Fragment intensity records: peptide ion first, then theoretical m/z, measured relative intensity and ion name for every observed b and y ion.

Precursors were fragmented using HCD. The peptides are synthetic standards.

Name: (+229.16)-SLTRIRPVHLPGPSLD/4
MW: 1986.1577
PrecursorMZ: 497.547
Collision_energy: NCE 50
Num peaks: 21
134.045 51 y1
247.129 18 y2
317.202 24 b1
344.221 19 b4++
351.896 2 b7+++
384.919 9 b8+++
430.286 35 b2
430.605 82 b9+++
468.300 20 b10+++
478.814 17 b6++
500.651 6 b11+++
519.658 10 b12+++
527.340 14 b7++
531.334 15 b3
576.874 64 b8++
645.404 100 b9++
687.435 8 b4
701.946 8 b10++
750.472 4 b11++
800.519 6 b5
1152.741 10 b8

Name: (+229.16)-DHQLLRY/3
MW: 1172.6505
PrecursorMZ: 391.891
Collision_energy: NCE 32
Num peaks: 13
182.081 3 y1
241.632 24 b2++
305.661 30 b3++
338.182 16 y2
345.197 100 b1
362.203 4 b4++
415.238 2 y6++
418.745 2 b5++
451.266 50 y3
482.256 67 b2
564.350 55 y4
610.315 7 b3
692.409 20 y5

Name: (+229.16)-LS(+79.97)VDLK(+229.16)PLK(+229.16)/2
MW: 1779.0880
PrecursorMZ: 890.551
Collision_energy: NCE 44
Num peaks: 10
343.254 30 b1
376.276 55 y1
472.339 3 y4++
489.360 15 y2
528.881 10 y5++
586.413 100 y3
943.670 10 y4
1056.755 9 y5
1171.781 3 y6
1270.850 1 y7

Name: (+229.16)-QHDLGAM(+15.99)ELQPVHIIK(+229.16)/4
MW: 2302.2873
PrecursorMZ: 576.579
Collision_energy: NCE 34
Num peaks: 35
248.147 15 b2++
305.661 100 b3++
358.229 9 b1
362.203 23 b4++
370.255 26 y4++
376.276 25 y1
390.714 61 b5++
419.789 1 y5++
426.232 28 b6++
468.316 29 y6++
484.953 3 y10+++
489.360 52 y2
495.288 10 b2
499.750 17 b7++
564.271 33 b8++
567.958 5 b13+++
588.887 12 y8++
602.444 32 y3
610.315 28 b3
620.813 14 b9++
649.363 1 y15+++
653.408 12 y9++
684.843 20 b10++
723.399 7 b4
726.926 12 y10++
733.369 2 b11++
739.503 21 y4
762.445 4 y11++
780.420 7 b5
782.903 2 b12++
790.955 9 y12++
838.571 2 y5
847.497 1 y13++
851.457 7 b6
935.624 14 y6

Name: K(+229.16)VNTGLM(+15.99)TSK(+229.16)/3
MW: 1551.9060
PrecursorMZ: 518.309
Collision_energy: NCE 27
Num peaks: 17
286.192 5 b3++
356.199 38 y4++
365.226 16 b5++
376.276 42 y1
421.768 23 b6++
457.334 18 b2
463.308 66 y2
491.776 14 y7++
495.286 16 b7++
545.810 8 b8++
564.355 100 y3
571.377 27 b3
672.424 15 b4
711.391 63 y4
729.446 55 b5
824.475 8 y5
842.530 38 b6

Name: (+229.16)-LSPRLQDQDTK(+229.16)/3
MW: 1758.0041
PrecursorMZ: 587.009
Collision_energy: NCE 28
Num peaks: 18
342.224 18 b4++
343.254 32 b1
376.276 65 y1
430.286 35 b2
462.795 6 b6++
477.323 76 y2
520.309 100 b7++
584.338 9 b8++
592.350 26 y3
641.851 68 b9++
665.370 12 y9++
708.886 18 y10++
720.409 53 y4
835.436 21 y5
963.494 6 y6
1039.610 9 b7
1076.578 9 y7
1282.695 9 b9

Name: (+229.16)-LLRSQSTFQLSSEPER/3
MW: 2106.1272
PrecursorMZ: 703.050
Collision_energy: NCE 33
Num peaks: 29
175.119 45 y1
304.162 1 y2
306.723 6 b3++
343.254 17 b1
350.239 3 b4++
401.214 37 y3
456.338 8 b2
457.785 4 b6++
508.309 9 b7++
581.843 8 b8++
617.289 8 y5
645.872 33 b9++
699.471 4 b4
702.414 100 b10++
704.321 23 y6
745.930 9 b11++
789.446 5 b12++
817.405 18 y7
853.967 6 b13++
882.947 3 y15++
902.494 2 b14++
945.464 12 y8
967.015 9 b15++
1015.610 3 b7
1092.532 8 y9
1162.678 5 b8
1280.612 4 y11
1290.737 5 b9
1495.702 2 y13

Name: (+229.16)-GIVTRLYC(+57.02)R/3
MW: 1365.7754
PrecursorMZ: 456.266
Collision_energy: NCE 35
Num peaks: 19
175.119 46 y1
249.610 2 y3++
287.192 15 b1
306.152 2 y4++
335.150 22 y2
378.750 42 b5++
384.203 4 y5++
400.276 100 b2
434.727 6 y6++
435.292 14 b6++
484.261 10 y7++
498.213 60 y3
499.344 62 b3
516.824 32 b7++
540.803 8 y8++
596.839 25 b8++
600.392 14 b4
611.297 65 y4
868.446 1 y6

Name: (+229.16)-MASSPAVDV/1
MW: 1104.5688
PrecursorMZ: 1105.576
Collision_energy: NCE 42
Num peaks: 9
233.113 8 y2
361.211 100 b1
432.248 76 b2
500.271 2 y5
519.280 64 b3
606.312 31 b4
703.365 1 b5
774.402 5 b6
988.497 1 b8